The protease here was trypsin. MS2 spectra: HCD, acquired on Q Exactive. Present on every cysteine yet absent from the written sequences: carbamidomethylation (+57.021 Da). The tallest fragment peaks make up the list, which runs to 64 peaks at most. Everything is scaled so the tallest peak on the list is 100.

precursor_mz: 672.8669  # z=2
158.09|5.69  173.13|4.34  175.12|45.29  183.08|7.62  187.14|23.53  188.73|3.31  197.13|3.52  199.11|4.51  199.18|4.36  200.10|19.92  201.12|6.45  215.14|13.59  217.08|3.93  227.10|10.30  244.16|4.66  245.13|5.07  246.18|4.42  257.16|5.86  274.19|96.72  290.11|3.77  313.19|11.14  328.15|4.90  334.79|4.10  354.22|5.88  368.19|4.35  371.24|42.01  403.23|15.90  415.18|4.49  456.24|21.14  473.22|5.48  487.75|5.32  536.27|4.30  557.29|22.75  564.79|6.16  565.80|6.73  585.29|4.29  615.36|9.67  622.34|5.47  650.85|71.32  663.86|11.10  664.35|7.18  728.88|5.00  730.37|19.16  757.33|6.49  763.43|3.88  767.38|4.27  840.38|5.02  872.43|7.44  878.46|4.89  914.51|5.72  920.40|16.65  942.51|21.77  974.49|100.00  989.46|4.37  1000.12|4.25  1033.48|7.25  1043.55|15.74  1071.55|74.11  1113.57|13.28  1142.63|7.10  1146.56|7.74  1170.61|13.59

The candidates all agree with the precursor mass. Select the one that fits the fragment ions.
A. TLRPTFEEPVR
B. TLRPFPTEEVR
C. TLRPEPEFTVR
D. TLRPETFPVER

B (TLRPFPTEEVR). Series b and y, matched ions: 11 for A, 15 for B, 11 for C and 10 for D.

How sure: confident
Peak identities: 158.09 y1-NH3, 175.12 y1, 187.14 a2, 197.13 b2-H2O, 199.11 int PT, 215.14 b2, 245.13 int PF, 257.16 y2-NH3, 274.19 y2, 328.15 int PTE, 354.22 b3-NH3, 371.24 b3, 403.23 y3, 487.75 y8++, 536.27 b9++, 557.29 y9-NH3++, 565.80 y9++, 615.36 b5, 622.34 y10++, 663.86 parent-H2O++, 664.35 parent-NH3++, 730.37 y6, 914.51 a8, 942.51 b8, 974.49 y8, 1043.55 a9, 1071.55 b9, 1113.57 y9-NH3, 1142.63 a10, 1170.61 b10